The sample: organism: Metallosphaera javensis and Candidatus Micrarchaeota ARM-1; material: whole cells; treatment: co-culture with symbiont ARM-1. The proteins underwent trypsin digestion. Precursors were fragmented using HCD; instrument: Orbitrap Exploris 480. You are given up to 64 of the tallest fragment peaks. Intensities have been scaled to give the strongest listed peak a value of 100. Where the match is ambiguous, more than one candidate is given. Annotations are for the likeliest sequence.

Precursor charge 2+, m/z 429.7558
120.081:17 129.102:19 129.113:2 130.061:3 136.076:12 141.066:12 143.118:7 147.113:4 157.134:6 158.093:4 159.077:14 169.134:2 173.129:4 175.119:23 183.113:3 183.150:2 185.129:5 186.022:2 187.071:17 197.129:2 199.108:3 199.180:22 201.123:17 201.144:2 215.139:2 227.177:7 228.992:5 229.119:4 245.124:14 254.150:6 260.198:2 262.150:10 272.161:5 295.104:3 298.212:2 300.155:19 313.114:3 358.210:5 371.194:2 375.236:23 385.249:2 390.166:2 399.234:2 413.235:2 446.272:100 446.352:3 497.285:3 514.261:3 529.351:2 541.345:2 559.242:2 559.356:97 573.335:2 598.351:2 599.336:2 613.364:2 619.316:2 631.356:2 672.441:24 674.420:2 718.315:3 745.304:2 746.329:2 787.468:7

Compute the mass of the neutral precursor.
Computed: 857.497 Da. Method: (m/z − 1.00728) × 2.

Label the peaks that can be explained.
175.12: y1 +R
262.15: y2 +S
375.24: y3 +I
446.27: y4 +A
559.36: y5 +L
672.44: y6 +I
787.47: y7 +D
187.07: b2 +AD
300.16: b3 +I
413.24: b4 +L
158.09: y1-NH3
245.12: y2-NH3
358.21: y3-NH3
541.35: y5-H2O
159.08: a2
272.16: a3
157.13: int(LA-CO)
173.13: int(IS-CO)
183.11: int(IS-H2O)
185.13: int(LA)
199.18: int(IL-CO)
201.12: int(IS)
227.18: int(IL)
229.12: int(DI)
298.21: int(ILA)
129.11: immonium R

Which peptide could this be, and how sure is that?
- ADILAISR [confident, 99%]

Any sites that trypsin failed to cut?
Missed sites: 0.

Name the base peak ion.
The peak at m/z 446.272 comes from y4, that is, the last 4 residues (AISR), charge 1+.

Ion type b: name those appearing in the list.
b2, b3 and b4.